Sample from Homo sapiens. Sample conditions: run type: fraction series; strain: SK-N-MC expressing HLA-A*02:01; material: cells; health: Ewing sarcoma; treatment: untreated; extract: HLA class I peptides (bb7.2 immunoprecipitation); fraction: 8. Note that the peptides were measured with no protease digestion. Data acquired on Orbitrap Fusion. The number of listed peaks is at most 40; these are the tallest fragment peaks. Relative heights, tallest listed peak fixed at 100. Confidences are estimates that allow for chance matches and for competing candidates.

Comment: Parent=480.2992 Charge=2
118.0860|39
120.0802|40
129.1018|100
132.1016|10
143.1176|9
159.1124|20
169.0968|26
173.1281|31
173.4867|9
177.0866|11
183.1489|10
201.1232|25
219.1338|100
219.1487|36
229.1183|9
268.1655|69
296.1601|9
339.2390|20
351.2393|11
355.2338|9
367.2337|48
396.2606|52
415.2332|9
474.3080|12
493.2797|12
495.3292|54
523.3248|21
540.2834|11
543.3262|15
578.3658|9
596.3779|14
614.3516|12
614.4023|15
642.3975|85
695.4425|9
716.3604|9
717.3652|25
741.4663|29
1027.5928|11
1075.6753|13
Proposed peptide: FVKPAVVTV
Match confidence: secure, 98%
Other candidates: -
Mods: none | Calculated mass: 958.5852 Da | Matched intensity: 53% | Protein's organism: Homo sapiens | Stretches of unproven order: F1-A5
Identified fragments:
118.0860|39 y1
120.0802|40 imm F
129.1018|100 n/a
132.1016|10 n/a
143.1176|9 n/a
159.1124|20 n/a
169.0968|26 n/a
173.1281|31 n/a
173.4867|9 n/a
177.0866|11 n/a
183.1489|10 n/a
201.1232|25 y2-H2O
219.1338|100 y2
219.1487|36 a2
229.1183|9 n/a
268.1655|69 int. PAV
296.1601|9 n/a
339.2390|20 n/a
351.2393|11 n/a
355.2338|9 n/a
367.2337|48 int. PAVV
396.2606|52 int. VKPA
415.2332|9 n/a
474.3080|12 n/a
493.2797|12 n/a
495.3292|54 n/a
523.3248|21 n/a
540.2834|11 n/a
543.3262|15 b5
578.3658|9 n/a
596.3779|14 n/a
614.3516|12 n/a
614.4023|15 a6
642.3975|85 b6
695.4425|9 y7-H2O
716.3604|9 n/a
717.3652|25 n/a
741.4663|29 b7
1027.5928|11 n/a
1075.6753|13 n/a